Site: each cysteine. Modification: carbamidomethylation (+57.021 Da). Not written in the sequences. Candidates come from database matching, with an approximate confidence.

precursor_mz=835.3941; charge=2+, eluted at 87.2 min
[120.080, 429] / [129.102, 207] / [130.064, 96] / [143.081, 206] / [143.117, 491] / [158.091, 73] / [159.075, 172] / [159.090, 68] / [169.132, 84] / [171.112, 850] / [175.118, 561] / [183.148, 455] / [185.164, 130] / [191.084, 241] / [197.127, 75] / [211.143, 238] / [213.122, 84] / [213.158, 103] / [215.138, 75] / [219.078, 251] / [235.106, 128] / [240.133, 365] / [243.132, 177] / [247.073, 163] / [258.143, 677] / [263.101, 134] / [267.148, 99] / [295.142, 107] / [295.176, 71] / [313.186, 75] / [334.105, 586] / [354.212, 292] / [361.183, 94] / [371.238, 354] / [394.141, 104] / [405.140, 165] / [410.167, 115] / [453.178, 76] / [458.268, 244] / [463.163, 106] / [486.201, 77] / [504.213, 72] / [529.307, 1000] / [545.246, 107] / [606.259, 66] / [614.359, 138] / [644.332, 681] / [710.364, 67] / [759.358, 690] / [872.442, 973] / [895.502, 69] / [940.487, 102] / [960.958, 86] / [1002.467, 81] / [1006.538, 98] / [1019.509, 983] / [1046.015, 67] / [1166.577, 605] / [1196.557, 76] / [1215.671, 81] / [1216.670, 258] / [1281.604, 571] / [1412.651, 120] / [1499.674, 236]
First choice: VASMDFFLDDASPVR
Reliability: near certain
Alternative assignments: nothing close
Error: -4.9 ppm
Share of listed intensity explained: 78%
Bond coverage: 12 of 14
From protein: Iron-sulfur cluster carrier protein (NITMOv2_0339, A0A0K2G844)
Protein positions: 116-130
Taxon: Nitrospira moscoviensis
Neutral mass: 1668.774 Da
Explained peaks: 529.31 y(5)+, 1019.51 y(9)+, 872.44 y(8)+, 171.11 b(2)+, 759.36 y(7)+, 644.33 y(6)+, 258.14 b(3)+, 1166.58 y(10)+, 334.11 int SMD, 1281.60 y(11)+, 175.12 y(1)+, 143.12 a(2)+, 120.08 Imm-F, 240.13 b(3)-H2O+, 371.24 y(3)+, 354.21 y(3)-NH3+, 219.08 int SM, 458.27 y(4)+, 191.08 int SM-CO, 1499.67 y(13)+, 159.08 int AS, 405.14 int ASMD, 247.07 int MD, 263.10 int DF, 235.11 int DF-CO, 1412.65 y(12)+, 410.17 int DFF, 295.14 int FF, 394.14 int MDF, 267.15 int FF-CO, 169.13 int PV-CO, 486.20 b(5)-H2O+, 197.13 int PV, 158.09 y(1)-NH3+, 504.21 b(5)+

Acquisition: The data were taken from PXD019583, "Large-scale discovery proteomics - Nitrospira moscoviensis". The sample was obtained from Nitrospira moscoviensis. Sample conditions: run type: fraction series; strain: M-1; genome: NZ_CP011801.1; material: cells; medium: NOB mineral salts medium with nitrite; setting: membrane bioreactor, steady state; extract: soluble protein fraction, high pH reversed-phase fractionated; fraction: high pH fraction 6. The proteins underwent trypsin digestion. Instrument = Q Exactive.